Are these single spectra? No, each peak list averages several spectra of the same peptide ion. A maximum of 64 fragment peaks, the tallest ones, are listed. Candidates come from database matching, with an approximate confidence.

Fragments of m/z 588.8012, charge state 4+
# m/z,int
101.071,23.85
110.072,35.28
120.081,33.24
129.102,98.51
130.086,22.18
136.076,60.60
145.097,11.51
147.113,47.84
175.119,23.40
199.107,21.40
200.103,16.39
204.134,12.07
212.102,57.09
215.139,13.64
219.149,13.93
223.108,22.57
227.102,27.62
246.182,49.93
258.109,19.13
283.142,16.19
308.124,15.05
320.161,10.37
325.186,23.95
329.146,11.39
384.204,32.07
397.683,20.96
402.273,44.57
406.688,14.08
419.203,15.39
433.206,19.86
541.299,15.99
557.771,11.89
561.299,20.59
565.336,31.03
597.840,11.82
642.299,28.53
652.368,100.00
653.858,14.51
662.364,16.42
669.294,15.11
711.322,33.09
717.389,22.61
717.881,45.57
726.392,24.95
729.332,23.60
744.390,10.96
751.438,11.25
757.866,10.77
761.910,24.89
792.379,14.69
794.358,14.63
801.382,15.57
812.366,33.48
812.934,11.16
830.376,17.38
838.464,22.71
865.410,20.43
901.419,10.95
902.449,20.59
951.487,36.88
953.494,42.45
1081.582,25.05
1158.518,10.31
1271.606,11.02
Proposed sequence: VFHGGSGSTAQEIKDSVSYGVVK (confidence 99%)
Calculated monoisotopic mass: 2351.1757 Da
Intensity explained: 71%
Bonds covered: 16 of 22
Protein's organism: Escherichia coli
Order not fixed by the main ion series: V1-H3, G4-G7, G20-V21
What each peak is: {"147.113": "y1 +K", "246.182": "y2 +V", "402.273": "y4 +GV", "565.336": "y5 +Y", "652.368": "y6 +S", "751.438": "y7 +V", "838.464": "y8 +S", "953.494": "y9 +D", "1081.582": "y10 +K", "541.299": "y10^2", "597.840": "y11^2 +I", "662.364": "y12^2 +E", "726.392": "y13^2 +Q", "761.910": "y14^2 +A", "384.204": "b3 +VFH", "642.299": "b7", "729.332": "b8 +S", "830.376": "b9 +T", "901.419": "b10 +A", "1158.518": "b12 +QE", "1271.606": "b13 +I", "757.866": "b15^2 +KD", "801.382": "b16^2 +S", "129.102": "y1-H2O", "130.086": "y1-NH3", "717.389": "y13-H2O^2", "717.881": "y13-NH3^2", "711.322": "b8-H2O", "812.366": "b9-H2O", "406.688": "b9-H2O^2", "792.379": "b16-H2O^2", "219.149": "a2", "200.103": "AQ internal", "258.109": "QE internal", "308.124": "SYG internal", "320.161": "YGV internal", "329.146": "AQE internal", "101.071": "immonium Q", "110.072": "immonium H", "120.081": "immonium F", "136.076": "immonium Y"}

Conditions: Sampled organism(s): Escherichia coli. The fragments were produced by HCD.